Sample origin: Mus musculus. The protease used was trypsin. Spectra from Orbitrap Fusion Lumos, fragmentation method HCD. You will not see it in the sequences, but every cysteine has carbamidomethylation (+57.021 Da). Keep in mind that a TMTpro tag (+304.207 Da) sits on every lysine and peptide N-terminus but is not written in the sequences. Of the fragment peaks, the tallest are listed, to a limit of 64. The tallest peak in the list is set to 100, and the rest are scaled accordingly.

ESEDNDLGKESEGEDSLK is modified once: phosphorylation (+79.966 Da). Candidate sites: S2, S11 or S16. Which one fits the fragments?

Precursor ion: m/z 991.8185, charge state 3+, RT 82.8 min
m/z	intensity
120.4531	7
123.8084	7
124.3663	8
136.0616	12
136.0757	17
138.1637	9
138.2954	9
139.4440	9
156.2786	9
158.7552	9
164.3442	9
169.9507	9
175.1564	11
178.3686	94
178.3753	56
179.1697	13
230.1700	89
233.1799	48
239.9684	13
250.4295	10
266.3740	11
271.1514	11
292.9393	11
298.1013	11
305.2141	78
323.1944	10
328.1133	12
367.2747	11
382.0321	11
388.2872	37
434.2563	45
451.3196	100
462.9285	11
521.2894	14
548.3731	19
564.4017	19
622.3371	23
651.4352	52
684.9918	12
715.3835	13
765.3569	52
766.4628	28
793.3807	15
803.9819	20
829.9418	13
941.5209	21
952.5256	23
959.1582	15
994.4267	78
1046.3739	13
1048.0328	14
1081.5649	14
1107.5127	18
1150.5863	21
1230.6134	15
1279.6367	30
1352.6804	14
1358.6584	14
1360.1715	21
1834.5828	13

S11 is the modified position, so the peptide reads ESEDNDLGKES(ph)EGEDSLK. Localization to S11 is in line with y3 at 651.4352, y4 at 766.4628 and y6 at 952.5256; localization to S16 is not. The assignment to S11 agrees with b4 at 765.3569, b6 at 994.4267 and b7 at 1107.5127, while the assignment to S2 does not.

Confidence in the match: almost certain, 99%
Peak assignments:
- 451.3196: y1
- 305.2141: intact tag
- 994.4267: b6
- 651.4352: y3
- 765.3569: b4
- 434.2563: b1
- 1279.6367: y9-H3PO4
- 766.4628: y4
- 952.5256: y6
- 622.3371: a3
- 1150.5863: y8-H3PO4
- 941.5209: y12-H3PO4^2+
- 564.4017: y2
- 1107.5127: b7
- 959.1582: precursor-H3PO4^3+
- 1048.0328: y13^2+
- 1081.5649: y7
- 521.2894: b2